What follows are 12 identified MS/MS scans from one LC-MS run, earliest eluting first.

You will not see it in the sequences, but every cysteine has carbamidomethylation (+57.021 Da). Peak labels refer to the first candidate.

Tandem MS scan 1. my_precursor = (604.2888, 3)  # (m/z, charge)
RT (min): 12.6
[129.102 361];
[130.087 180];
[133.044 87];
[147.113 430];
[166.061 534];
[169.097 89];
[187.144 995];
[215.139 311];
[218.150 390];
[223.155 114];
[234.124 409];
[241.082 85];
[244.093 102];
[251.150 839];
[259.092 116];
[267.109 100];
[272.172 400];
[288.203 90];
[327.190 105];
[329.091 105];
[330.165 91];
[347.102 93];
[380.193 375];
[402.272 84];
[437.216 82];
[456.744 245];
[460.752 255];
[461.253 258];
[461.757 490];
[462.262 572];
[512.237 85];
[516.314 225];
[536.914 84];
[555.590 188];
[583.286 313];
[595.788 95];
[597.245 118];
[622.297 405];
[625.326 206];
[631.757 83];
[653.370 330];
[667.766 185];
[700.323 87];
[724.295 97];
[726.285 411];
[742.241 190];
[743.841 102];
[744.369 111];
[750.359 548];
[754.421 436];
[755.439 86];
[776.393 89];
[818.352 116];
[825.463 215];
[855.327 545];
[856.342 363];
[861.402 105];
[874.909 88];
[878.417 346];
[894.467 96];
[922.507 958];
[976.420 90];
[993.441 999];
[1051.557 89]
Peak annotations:
- 147.113: y1 +K
- 218.150: y2 +A
- 402.272: y4 +AL
- 516.314: y5 +N
- 653.370: y6 +H
- 327.190: y6++
- 754.421: y7 +T
- 825.463: y8 +A
- 922.507: y9 +P
- 461.757: y9++
- 1051.557: y10 +E
- 130.087: y1-NH3
- 129.102: a1
- 329.091: int EGC-H2O
- 347.102: int EGC
- 133.044: imm(C(cam))
- 462.262: y9++ isotope
Proposed sequence: [+43.0058]-IQEGCEEPATHNALAK (high, 90%)

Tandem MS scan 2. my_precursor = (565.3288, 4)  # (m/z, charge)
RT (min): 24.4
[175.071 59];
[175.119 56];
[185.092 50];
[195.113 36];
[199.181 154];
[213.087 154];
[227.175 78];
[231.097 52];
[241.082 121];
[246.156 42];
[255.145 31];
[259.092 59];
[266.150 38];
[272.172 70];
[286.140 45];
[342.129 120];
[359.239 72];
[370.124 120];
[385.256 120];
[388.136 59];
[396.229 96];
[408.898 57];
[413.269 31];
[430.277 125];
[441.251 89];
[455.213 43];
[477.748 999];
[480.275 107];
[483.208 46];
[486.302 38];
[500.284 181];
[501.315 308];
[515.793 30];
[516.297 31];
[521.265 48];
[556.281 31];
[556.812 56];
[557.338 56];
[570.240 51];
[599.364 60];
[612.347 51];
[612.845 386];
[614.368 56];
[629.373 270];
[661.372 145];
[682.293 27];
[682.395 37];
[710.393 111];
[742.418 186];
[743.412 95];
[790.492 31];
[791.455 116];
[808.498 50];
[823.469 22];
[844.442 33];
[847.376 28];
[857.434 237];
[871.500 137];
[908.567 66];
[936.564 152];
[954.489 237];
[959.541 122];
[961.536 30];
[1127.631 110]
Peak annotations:
- 175.119: y1 +R
- 272.172: y2 +P
- 385.256: y3 +L
- 486.302: y4 +T
- 557.338: y5 +A
- 791.455: y7 +PH
- 396.229: y7++
- 959.541: y9 +PA
- 480.275: y9++
- 515.793: y10++ +A
- 1127.631: y11 +P
- 612.845: y12++ +P
- 408.898: y12+++
- 661.372: y13++ +P
- 441.251: y13+++
- 227.175: b2 +II
- 808.498: b7
- 936.564: b8 +Q
- 614.368: b11++ +PPP
- 255.145: y2-NH3
- 790.492: b7-H2O
- 199.181: a2
- 908.567: a8
- 266.150: int PPA
- 516.297: y10++ isotope
Proposed sequence: IILRPNTQPPPAPAPHATLPR via the M+1 peak (high, 90%)

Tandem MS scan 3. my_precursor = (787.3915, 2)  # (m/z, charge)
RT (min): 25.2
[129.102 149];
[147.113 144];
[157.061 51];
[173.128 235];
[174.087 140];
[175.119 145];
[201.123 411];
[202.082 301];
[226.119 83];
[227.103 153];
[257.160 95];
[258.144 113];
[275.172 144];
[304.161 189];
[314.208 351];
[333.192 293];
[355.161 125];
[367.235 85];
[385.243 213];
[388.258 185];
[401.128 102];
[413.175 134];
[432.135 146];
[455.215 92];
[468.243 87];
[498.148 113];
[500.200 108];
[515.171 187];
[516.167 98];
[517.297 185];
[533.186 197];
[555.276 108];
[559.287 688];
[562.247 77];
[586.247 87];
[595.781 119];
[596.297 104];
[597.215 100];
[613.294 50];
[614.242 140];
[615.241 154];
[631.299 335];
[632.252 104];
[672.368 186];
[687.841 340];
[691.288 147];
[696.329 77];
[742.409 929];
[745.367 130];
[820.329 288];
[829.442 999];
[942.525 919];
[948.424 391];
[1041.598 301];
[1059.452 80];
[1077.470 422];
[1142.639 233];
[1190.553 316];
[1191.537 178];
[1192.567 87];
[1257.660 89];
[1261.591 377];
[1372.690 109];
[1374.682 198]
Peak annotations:
- 147.113: y1 +K
- 275.172: y2 +Q
- 388.258: y3 +L
- 517.297: y4 +E
- 742.409: y6 +PQ
- 829.442: y7 +S
- 942.525: y8 +L
- 1041.598: y9 +V
- 1142.639: y10 +T
- 1257.660: y11 +D
- 1372.690: y12 +D
- 202.082: b2 +NS
- 432.135: b4 +DD
- 533.186: b5 +T
- 632.252: b6 +V
- 129.102: y1-H2O
- 257.160: y2-H2O
- 258.144: y2-NH3
- 515.171: b5-H2O
- 614.242: b6-H2O
- 174.087: a2
- 173.128: int TV-CO
- 201.123: int TV
- 226.119: int PQ
- 314.208: int TVL
- 355.161: int PQE
- 468.243: int PQEL
Proposed sequence: NSDDTVLSPQELQK (very high, 99%)

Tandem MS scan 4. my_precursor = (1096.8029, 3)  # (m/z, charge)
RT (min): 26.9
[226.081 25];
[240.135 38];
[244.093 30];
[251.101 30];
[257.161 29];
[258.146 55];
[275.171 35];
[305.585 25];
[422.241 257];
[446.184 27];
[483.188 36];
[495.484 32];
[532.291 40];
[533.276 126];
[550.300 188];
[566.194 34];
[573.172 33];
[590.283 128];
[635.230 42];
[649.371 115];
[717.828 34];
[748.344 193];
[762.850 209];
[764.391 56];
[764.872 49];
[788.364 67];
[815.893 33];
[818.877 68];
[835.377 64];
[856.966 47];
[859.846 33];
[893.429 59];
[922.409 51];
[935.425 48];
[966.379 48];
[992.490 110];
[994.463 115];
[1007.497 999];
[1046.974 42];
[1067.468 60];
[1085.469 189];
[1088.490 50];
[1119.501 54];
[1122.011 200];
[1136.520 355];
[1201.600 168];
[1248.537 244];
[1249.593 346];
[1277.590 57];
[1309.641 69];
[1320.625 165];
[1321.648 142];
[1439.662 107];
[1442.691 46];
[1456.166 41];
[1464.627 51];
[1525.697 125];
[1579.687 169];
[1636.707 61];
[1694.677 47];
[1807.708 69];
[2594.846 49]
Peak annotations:
- 275.171: y2 +QK
- 422.241: y3 +F
- 550.300: y4 +Q
- 649.371: y5 +V
- 764.391: y6 +D
- 893.429: y7 +E
- 1007.497: y8 +N
- 1136.520: y9 +E
- 1249.593: y10 +L
- 1320.625: y11 +A
- 258.146: b2 +KE
- 590.283: b6
- 748.344: b8 +SA
- 835.377: b9 +S
- 922.409: b10 +S
- 1085.469: b11 +Y
- 1248.537: b12 +Y
- 1807.708: b17
- 257.161: y2-H2O
- 533.276: y4-NH3
- 1119.501: y9-NH3
- 240.135: b2-H2O
- 1067.468: b11-H2O
- 244.093: int QD
- 251.101: int SY
Proposed sequence: KESSSASASSYYSQDDNCALENEDVQFQK via the M+1 peak (high, 90%)

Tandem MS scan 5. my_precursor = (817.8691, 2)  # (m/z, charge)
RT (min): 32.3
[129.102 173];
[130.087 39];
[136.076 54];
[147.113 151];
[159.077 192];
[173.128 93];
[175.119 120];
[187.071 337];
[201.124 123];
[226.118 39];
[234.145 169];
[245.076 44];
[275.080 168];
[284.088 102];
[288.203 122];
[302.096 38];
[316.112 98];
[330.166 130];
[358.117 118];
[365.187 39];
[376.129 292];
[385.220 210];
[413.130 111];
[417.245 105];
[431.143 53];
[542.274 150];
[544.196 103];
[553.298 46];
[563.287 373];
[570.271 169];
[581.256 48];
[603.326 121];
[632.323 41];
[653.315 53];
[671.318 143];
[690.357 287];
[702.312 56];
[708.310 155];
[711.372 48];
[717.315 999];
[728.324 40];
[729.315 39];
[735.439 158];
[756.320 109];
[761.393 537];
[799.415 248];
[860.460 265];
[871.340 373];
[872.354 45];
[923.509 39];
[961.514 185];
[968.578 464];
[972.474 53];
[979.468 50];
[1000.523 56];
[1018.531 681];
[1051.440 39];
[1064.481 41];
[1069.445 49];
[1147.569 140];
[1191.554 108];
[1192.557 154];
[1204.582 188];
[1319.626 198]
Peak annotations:
- 175.119: y1 +R
- 288.203: y2 +L
- 417.245: y3 +E
- 603.326: y4 +W
- 690.357: y5 +S
- 761.393: y6 +A
- 860.460: y7 +V
- 961.514: y8 +T
- 1018.531: y9 +G
- 1147.569: y10 +E
- 1319.626: y12 +DG
- 187.071: b2 +DA
- 316.112: b3 +E
- 431.143: b4 +D
- 1000.523: y9-H2O
- 413.130: b4-H2O
- 159.077: a2
- 284.088: int EDG-H2O
- 302.096: int EDG
Proposed sequence: DAEDGEGTVASWELR (very high, 99%)

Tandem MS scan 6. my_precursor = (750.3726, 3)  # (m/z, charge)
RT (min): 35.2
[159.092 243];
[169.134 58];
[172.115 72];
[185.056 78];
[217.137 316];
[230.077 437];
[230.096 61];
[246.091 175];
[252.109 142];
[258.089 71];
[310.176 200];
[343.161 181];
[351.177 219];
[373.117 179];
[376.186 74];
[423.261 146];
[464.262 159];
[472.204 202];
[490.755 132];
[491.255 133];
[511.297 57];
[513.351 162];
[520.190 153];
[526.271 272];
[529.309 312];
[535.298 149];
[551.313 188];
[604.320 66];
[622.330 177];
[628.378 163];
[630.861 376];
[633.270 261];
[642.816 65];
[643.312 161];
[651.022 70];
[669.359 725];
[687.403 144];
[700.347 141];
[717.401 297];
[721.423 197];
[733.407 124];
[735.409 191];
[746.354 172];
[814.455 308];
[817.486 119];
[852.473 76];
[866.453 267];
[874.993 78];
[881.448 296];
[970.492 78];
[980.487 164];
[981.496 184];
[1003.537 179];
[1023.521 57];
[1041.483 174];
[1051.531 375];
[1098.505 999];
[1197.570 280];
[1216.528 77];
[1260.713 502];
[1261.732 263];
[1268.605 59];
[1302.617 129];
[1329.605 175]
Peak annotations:
- 310.176: y2 +YK
- 423.261: y3 +L
- 551.313: y4 +Q
- 721.423: y6 +GL
- 881.448: y7 +C
- 1041.483: y8 +C
- 1098.505: y9 +G
- 1197.570: y10 +V
- 1268.605: y11 +A
- 464.262: b4
- 535.298: b5 +A
- 622.330: b6 +S
- 735.409: b7 +I
- 866.453: b8 +M
- 980.487: b9 +N
- 490.755: b9++
- 1051.531: b10 +A
- 526.271: b10++
- 604.320: b12++ +VG
- 717.401: b7-H2O
- 491.255: b9++ isotope
- 981.496: b9 isotope
Proposed sequence: VIHNASIMNAVGCCGLQLYK via the M+1 peak (high, 90%)

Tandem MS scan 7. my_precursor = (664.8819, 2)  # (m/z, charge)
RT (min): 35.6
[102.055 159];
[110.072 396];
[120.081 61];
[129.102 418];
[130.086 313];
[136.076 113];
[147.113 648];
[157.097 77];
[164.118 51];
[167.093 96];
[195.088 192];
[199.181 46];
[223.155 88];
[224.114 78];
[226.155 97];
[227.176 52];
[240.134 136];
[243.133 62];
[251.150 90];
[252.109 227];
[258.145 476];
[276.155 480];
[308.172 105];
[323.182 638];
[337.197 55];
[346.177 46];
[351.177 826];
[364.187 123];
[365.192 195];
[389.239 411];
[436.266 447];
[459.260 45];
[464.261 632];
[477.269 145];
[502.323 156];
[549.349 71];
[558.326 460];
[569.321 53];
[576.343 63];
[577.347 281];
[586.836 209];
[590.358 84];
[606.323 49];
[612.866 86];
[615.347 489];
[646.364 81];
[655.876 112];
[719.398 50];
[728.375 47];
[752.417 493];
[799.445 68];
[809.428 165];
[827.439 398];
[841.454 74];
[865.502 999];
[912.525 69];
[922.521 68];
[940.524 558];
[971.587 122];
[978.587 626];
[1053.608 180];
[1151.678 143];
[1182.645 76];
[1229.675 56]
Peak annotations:
- 147.113: y1 +K
- 276.155: y2 +E
- 389.239: y3 +L
- 502.323: y4 +L
- 752.417: y6 +SY
- 865.502: y7 +L
- 978.587: y8 +I
- 558.326: y9++ +H
- 586.836: y10++ +G
- 615.347: y11++ +G
- 157.097: b2 +VG
- 351.177: b4 +GH
- 464.261: b5 +I
- 577.347: b6 +L
- 827.439: b8 +SY
- 940.524: b9 +L
- 1053.608: b10 +L
- 1182.645: b11 +E
- 130.086: y1-NH3
- 258.145: y2-H2O
- 646.364: b7-H2O
- 809.428: b8-H2O
- 922.521: b9-H2O
- 129.102: a2
- 323.182: a4
- 436.266: a5
- 549.349: a6
- 799.445: a8
- 912.525: a9
- 655.876: precursor-H2O++
- 167.093: int GH-CO
- 195.088: int GH
- 199.181: int IL-CO
- 223.155: int HI-CO
- 227.176: int IL
- 243.133: int LE
- 251.150: int HI
- 252.109: int GGH
- 308.172: int GHI
- 346.177: int LSY-H2O
- 364.187: int LSY
- 365.192: int GGHI
- 477.269: int ILSY
- 102.055: imm(E)
- 110.072: imm(H)
- 136.076: imm(Y)
Proposed sequence: VGGHILSYLLEK (very high, 98%)

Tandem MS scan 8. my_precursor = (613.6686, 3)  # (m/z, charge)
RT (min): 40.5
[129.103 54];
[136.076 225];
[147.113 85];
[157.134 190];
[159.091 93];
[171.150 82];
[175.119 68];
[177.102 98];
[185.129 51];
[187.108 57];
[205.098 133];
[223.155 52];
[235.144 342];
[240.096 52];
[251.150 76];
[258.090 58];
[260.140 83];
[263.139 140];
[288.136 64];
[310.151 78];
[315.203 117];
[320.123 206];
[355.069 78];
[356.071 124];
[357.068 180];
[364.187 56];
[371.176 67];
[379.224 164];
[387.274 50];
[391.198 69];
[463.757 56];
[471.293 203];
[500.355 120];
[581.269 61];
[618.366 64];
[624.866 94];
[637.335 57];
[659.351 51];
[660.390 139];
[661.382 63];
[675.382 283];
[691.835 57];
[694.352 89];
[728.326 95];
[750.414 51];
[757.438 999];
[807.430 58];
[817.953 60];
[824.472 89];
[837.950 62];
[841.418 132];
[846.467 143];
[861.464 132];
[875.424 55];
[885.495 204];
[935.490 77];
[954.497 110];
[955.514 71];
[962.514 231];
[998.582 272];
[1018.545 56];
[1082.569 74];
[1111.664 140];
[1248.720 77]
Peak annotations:
- 175.119: y1 +R
- 387.274: y3 +VL
- 500.355: y4 +L
- 660.390: y5 +C
- 757.438: y6 +P
- 379.224: y6++
- 885.495: y7 +Q
- 998.582: y8 +L
- 1111.664: y9 +L
- 1248.720: y10 +H
- 624.866: y10++
- 817.953: y14++
- 846.467: y15++ +G
- 205.098: b2 +FG
- 320.123: b3 +D
- 728.326: b7
- 841.418: b8 +L
- 954.497: b9 +L
- 1082.569: b10 +Q
- 837.950: y15-NH3++
- 177.102: a2
- 223.155: int HL-CO
- 251.150: int HL
- 258.090: int PC
- 310.151: int TAH
- 371.176: int PCL
Proposed sequence: FGDVTAHLLQPCLVLR (very high, 99%)

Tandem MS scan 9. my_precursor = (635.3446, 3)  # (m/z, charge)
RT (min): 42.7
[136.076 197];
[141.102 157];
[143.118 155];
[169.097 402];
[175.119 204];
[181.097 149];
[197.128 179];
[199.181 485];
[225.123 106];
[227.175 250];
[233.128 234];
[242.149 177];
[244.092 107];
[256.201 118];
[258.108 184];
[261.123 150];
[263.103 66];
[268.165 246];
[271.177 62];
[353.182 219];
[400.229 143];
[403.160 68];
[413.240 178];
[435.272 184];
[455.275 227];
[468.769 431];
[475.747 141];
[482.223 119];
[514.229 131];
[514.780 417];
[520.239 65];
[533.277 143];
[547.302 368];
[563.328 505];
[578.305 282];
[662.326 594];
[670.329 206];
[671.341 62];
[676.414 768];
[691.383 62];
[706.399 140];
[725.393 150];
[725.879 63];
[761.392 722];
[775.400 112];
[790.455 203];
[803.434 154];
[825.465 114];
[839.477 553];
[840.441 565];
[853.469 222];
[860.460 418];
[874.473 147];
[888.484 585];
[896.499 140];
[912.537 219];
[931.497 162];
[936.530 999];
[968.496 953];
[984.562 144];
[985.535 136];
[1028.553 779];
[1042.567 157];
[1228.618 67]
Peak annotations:
- 175.119: y1 +R
- 435.272: y3 +FL
- 563.328: y4 +Q
- 676.414: y5 +L
- 839.477: y6 +Y
- 936.530: y7 +P
- 468.769: y7++
- 803.434: y13++
- 888.484: y15++ +GL
- 455.275: b5
- 706.399: b8 +PPG
- 853.469: b9 +F
- 968.496: b10 +D
- 533.277: b11++ +P
- 1228.618: b12 +Y
- 271.177: y2-NH3
- 475.747: b10-H2O++
- 233.128: int PY-CO
- 242.149: int LQ
- 261.123: int PY
- 263.103: int FD
- 514.229: int PPGFD
- 136.076: imm(Y)
Proposed sequence: GAGLRPPGFDPYLQFLR (very high, 99%)

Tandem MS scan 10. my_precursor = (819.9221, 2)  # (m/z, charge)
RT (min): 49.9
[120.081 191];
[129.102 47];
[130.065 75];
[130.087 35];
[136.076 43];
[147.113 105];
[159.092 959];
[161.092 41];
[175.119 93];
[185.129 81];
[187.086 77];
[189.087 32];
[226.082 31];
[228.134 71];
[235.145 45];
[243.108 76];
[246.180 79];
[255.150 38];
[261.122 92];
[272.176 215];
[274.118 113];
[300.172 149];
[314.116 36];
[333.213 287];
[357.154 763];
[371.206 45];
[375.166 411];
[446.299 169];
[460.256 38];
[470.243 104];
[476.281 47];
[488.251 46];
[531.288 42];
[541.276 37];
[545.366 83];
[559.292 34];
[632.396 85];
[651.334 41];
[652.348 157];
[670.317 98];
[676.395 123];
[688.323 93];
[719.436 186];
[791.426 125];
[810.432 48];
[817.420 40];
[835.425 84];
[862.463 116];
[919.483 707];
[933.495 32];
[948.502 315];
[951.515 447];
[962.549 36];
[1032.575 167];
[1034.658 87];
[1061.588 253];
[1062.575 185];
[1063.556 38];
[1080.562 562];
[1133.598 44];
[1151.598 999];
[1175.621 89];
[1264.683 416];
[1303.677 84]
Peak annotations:
- 147.113: y1 +K
- 246.180: y2 +V
- 333.213: y3 +S
- 446.299: y4 +I
- 545.366: y5 +V
- 632.396: y6 +S
- 719.436: y7 +S
- 951.515: y9 +MT
- 1080.562: y10 +E
- 1151.598: y11 +A
- 1264.683: y12 +L
- 189.087: b2 +TS
- 375.166: b3 +W
- 488.251: b4 +L
- 559.292: b5 +A
- 129.102: y1-H2O
- 130.087: y1-NH3
- 1133.598: y11-H2O
- 357.154: b3-H2O
- 470.243: b4-H2O
- 541.276: b5-H2O
- 670.317: b6-H2O
- 161.092: a2
- 460.256: a4
- 185.129: int LA
- 272.176: int WL-CO
- 274.118: int SW
- 300.172: int WL
- 371.206: int WLA
- 159.092: imm(W)
Proposed sequence: TSWLAEMTSSVISVK (very high, 99%)

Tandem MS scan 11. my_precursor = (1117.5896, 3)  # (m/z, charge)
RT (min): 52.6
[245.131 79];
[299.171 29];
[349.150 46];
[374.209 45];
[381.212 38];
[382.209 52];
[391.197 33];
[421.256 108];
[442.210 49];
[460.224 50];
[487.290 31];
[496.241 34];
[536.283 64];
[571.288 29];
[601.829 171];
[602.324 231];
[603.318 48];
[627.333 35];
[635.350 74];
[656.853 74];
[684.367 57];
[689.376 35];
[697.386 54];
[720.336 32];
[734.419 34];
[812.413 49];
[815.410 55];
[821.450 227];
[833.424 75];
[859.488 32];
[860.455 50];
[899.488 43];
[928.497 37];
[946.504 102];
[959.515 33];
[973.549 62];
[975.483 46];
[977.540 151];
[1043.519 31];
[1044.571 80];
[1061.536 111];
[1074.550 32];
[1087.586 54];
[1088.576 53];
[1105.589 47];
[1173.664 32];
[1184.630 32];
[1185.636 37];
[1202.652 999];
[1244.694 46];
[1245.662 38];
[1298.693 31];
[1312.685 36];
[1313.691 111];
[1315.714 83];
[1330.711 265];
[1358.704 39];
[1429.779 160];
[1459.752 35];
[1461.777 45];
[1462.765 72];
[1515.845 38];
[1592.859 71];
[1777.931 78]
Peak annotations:
- 421.256: y3 +FVR
- 536.283: y4 +D
- 635.350: y5 +V
- 734.419: y6 +V
- 821.450: y7 +S
- 977.540: y9 +GV
- 1202.652: y11 +PQ
- 601.829: y11++
- 1330.711: y12 +Q
- 1429.779: y13 +V
- 1777.931: y16 +GQY
- 1315.714: y24++
- 245.131: b2 +ML
- 460.224: b4 +SQ
- 720.336: b6 +PY
- 833.424: b7 +L
- 946.504: b8 +L
- 1061.536: b9 +D
- 1358.704: b12 +PSI
- 1459.752: b13 +T
- 1087.586: y10-H2O
- 1088.576: y10-NH3
- 1185.636: y11-NH3
- 1313.691: y12-NH3
- 656.853: y12-H2O++
- 442.210: b4-H2O
- 815.410: b7-H2O
- 928.497: b8-H2O
- 1043.519: b9-H2O
- 299.171: int LGQ
- 349.150: int GQY
- 374.209: int PYL
- 382.209: int PQGV
- 391.197: int QYV
- 487.290: int PYLL
Proposed sequence: MLSQPYLLDPSITLGQYVQPQGVSVVDFVR via the M+1 peak (high, 90%)
Likely also present: SILSSASATVATVGQGISNVIEK, 2+, precursor 1116.61. Ions: y8 859.488, y10 1044.571, b14 1245.662, y15 1515.845

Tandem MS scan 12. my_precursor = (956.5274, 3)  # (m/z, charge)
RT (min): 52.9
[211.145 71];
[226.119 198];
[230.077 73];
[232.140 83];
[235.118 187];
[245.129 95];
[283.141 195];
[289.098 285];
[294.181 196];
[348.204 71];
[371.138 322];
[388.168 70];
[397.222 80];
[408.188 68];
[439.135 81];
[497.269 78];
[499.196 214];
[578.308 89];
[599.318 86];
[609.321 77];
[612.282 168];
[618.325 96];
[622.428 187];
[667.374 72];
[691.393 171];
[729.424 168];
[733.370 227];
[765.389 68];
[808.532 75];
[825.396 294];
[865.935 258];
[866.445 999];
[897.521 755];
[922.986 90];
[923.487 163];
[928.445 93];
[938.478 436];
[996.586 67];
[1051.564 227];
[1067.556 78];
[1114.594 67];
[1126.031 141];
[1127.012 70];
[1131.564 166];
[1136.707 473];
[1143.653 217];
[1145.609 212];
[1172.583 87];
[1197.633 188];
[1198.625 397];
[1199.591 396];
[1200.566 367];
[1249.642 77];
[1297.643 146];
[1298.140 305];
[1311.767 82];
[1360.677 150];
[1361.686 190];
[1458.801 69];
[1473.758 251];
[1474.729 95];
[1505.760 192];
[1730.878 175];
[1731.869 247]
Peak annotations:
- 294.181: y2 +FK
- 609.321: y5 +ISD
- 825.396: y7 +TD
- 938.478: y8 +I
- 1051.564: y9 +L
- 1198.625: y10 +F
- 1361.686: y11 +Y
- 1505.760: y13 +GS
- 1730.878: y15 +PQ
- 865.935: y15++
- 1136.707: b11
- 497.269: b5-H2O
- 667.374: b7-H2O
- 283.141: int PQG
- 1731.869: y15 isotope
Proposed sequence: SLQSVGLKPIIPQGSYFLITDISDFK via the M+1 peak (high, 90%)

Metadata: In terms of species, the sample is from Homo sapiens. Fragment ions were generated by HCD.